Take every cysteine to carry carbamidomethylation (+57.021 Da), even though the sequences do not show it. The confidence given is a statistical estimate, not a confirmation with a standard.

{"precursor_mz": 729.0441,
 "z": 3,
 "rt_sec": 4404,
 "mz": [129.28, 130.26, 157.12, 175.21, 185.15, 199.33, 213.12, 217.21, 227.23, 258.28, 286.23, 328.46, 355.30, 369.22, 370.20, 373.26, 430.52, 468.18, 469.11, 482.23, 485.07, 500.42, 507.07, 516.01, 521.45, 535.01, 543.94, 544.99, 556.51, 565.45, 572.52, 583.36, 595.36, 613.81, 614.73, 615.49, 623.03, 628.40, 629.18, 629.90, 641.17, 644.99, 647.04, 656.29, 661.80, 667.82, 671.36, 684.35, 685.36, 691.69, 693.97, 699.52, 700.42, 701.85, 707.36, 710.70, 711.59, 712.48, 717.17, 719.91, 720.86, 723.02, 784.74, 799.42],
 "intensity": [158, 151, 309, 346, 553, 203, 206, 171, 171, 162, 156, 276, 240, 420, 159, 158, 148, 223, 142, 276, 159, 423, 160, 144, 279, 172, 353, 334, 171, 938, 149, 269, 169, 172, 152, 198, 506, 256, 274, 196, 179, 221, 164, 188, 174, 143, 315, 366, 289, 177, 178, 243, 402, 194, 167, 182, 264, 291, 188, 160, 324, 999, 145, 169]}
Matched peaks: 723.02 is p-H2O^3+; 185.15 is b2; 369.22 is y3; 684.35 is y6; 175.21 is y1; 157.12 is a2 or y1-H2O; 521.45 is y9^2+; 482.23 is y4; 583.36 is y5; 799.42 is y7; 373.26 is b4; 286.23 is b3; 572.52 is b11^2+; 516.01 is b10^2+
What it could be: {"SPTSINTTLDILEDTTLGHR picked at isotope +1": 0.85, "something unlisted": 0.15}
Calculated mass: 2183.1070 Da
Share of listed intensity explained: 28%
Bonds covered: 11 of 19
Source protein: Sodium channel protein type 7 subunit alpha (Scn7a, B1AYL1)
Taxon: Mus musculus

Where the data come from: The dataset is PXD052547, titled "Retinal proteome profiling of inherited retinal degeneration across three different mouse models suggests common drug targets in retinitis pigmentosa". The sample originates from Mus musculus. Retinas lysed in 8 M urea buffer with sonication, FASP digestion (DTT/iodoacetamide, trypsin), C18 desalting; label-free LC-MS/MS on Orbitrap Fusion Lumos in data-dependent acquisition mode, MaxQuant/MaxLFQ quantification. Proteolysis: trypsin. The spectra come from Orbitrap Fusion Lumos, and fragmentation was by HCD. Fragment tolerance: 0.5 m/z.